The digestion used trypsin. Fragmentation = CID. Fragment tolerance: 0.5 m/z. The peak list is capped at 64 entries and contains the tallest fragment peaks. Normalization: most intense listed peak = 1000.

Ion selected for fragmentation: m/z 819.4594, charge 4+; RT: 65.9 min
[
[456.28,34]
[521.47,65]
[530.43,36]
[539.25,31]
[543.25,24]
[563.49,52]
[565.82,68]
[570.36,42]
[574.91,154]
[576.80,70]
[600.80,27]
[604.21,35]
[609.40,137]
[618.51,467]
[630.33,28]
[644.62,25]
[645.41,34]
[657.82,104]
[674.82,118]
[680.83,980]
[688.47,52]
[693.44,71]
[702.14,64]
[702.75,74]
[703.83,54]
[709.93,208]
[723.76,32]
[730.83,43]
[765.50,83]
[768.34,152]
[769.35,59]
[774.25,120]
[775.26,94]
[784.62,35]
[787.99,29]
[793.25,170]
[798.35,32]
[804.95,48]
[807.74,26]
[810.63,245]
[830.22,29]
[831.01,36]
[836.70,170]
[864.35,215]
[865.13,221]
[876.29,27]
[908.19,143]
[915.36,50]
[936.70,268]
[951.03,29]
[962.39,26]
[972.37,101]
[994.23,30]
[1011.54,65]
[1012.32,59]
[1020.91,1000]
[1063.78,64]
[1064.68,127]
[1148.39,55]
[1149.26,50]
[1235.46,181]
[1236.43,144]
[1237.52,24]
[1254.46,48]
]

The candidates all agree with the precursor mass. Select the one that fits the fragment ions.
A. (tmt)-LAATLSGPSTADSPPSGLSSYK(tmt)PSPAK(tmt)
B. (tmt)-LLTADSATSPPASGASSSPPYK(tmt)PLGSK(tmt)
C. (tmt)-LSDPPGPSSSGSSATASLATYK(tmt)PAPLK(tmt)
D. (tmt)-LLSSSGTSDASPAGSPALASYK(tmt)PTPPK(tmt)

The peptide is (tmt)-LLSSSGTSDASPAGSPALASYK(tmt)PTPPK(tmt) (D). Count the b and y ions that match: 3 for A, 4 for B, 6 for C and 23 for D.

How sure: 99%
Fragment matches:
- 456.28: b2
- 543.25: b3
- 570.36: y3
- 574.91: b10++
- 630.33: b4
- 680.83: y16+++
- 709.93: y17+++
- 730.83: b14++
- 765.50: b15-H2O++
- 768.34: y5
- 769.35: y5 isotope
- 774.25: b6 or b15++
- 864.35: y12++
- 908.19: y13++
- 936.70: y14++
- 962.39: b8
- 972.37: y15++ or y26-H2O+++
- 1020.91: y16++
- 1148.39: b10
- 1149.26: b10 isotope
- 1235.46: b11
- 1236.43: b11 isotope